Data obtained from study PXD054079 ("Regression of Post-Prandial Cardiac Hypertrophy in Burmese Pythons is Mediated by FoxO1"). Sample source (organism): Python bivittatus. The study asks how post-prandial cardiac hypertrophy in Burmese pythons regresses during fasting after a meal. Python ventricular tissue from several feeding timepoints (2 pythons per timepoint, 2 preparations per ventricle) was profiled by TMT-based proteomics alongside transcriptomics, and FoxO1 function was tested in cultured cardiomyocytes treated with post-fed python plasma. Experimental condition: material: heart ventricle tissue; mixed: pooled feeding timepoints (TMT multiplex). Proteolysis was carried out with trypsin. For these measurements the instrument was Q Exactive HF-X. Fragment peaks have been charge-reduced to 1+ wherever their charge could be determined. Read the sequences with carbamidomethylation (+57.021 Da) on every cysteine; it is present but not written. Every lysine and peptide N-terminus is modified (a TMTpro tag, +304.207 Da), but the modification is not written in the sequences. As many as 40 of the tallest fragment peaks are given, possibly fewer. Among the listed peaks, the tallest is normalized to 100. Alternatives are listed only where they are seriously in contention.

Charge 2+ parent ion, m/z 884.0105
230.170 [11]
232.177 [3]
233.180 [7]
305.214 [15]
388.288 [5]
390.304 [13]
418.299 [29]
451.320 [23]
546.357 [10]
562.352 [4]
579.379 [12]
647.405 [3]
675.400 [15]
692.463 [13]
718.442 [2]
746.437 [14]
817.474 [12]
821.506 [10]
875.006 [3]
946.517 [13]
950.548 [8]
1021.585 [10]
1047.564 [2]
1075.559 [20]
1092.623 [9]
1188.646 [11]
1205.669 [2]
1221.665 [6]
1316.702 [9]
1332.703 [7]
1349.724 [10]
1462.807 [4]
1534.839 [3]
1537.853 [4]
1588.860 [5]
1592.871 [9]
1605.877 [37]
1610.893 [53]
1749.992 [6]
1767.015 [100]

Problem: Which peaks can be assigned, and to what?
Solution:
- 305.214: whole tag
- 390.304: a1
- 418.299: b1
- 451.320: y1
- 546.357: b2
- 562.352: y2-NH3
- 579.379: y2
- 647.405: a3
- 675.400: b3
- 692.463: y3
- 718.442: a4
- 746.437: b4
- 817.474: b5
- 821.506: y4
- 875.006: precursor-H2O²⁺
- 946.517: b6
- 950.548: y5
- 1021.585: y6
- 1047.564: a7
- 1075.559: b7
- 1092.623: y7
- 1188.646: b8
- 1221.665: y8
- 1316.702: b9
- 1332.703: y9-NH3
- 1349.724: y9
- 1767.015: precursor

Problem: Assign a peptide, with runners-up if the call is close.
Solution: IQEAAEELQK (confidence 0.99)

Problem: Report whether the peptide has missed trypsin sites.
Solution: Missed cleavages: none.

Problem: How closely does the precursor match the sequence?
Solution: The calculated m/z equals 884.0108; accordingly, the error equals -0.4 ppm.

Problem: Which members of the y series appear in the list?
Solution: y1, y2, y3, y4, y5, y6, y7, y8 and y9.

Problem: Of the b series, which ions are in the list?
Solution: b1, b2, b3, b4, b5, b6, b7, b8 and b9.